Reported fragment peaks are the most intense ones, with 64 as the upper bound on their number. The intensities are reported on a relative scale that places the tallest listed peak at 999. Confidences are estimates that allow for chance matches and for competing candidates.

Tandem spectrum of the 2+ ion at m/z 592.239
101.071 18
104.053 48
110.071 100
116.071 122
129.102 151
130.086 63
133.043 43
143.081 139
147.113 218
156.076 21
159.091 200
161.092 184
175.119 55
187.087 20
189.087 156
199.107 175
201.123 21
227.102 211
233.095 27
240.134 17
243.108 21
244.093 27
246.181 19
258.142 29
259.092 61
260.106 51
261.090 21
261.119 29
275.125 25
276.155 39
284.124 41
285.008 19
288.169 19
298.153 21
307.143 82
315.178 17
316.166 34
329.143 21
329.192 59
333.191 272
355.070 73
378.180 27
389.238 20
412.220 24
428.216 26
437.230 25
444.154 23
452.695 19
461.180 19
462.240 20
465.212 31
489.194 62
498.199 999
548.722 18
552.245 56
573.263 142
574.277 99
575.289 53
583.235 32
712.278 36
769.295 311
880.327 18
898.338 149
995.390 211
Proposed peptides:
1) STPEGC(cam)SSAC(cam)K | 0.99
Theoretical neutral mass: 1182.4645 Da
Share of listed intensity explained: 62%
Bond coverage: 10 of 10
Protein: Insulin-like growth factor 2 mRNA-binding protein 1 (IGF2BP1, Q9NZI8)
Location: 248-258
Organism: Homo sapiens
Neutral mass: 1182.463 Da
Stretches of unproven order: none
Fragment annotation:
101.071 18 n/a
104.053 48 n/a
110.071 100 n/a
116.071 122 n/a
129.102 151 y1-H2O
130.086 63 y1-NH3
133.043 43 Imm-C(cam)
143.081 139 n/a
147.113 218 y1
156.076 21 n/a
159.091 200 n/a
161.092 184 a2
175.119 55 n/a
187.087 20 n/a
189.087 156 b2
199.107 175 int(TP)
201.123 21 n/a
227.102 211 int(PE)
233.095 27 n/a
240.134 17 n/a
243.108 21 n/a
244.093 27 n/a
246.181 19 n/a
258.142 29 a3
259.092 61 n/a
260.106 51 n/a
261.090 21 n/a
261.119 29 n/a
275.125 25 n/a
276.155 39 n/a
284.124 41 int(PEG)
285.008 19 n/a
288.169 19 n/a
298.153 21 n/a
307.143 82 y2
315.178 17 n/a
316.166 34 n/a
329.143 21 n/a
329.192 59 n/a
333.191 272 n/a
355.070 73 n/a
378.180 27 y3
389.238 20 n/a
412.220 24 n/a
428.216 26 n/a
437.230 25 n/a
444.154 23 int(PEGC(cam))
452.695 19 n/a
461.180 19 n/a
462.240 20 n/a
465.212 31 y4
489.194 62 y9-H2O++
498.199 999 y9++
548.722 18 y10++
552.245 56 y5
573.263 142 n/a
574.277 99 n/a
575.289 53 n/a
583.235 32 precursor-H2O++
712.278 36 y6
769.295 311 y7
880.327 18 y8-H2O
898.338 149 y8
995.390 211 y9

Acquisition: Sample from Homo sapiens. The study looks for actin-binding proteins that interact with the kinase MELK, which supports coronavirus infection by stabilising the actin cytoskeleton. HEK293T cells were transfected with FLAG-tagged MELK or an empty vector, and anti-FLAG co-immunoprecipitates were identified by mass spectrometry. Sample conditions: strain: HEK293T; material: cell lysate; extract: anti-FLAG immunoprecipitate, 3×FLAG peptide eluate; time: 48 h after transfection. The peptides result from digestion with trypsin. Fragmentation: HCD; instrument: Q Exactive HF.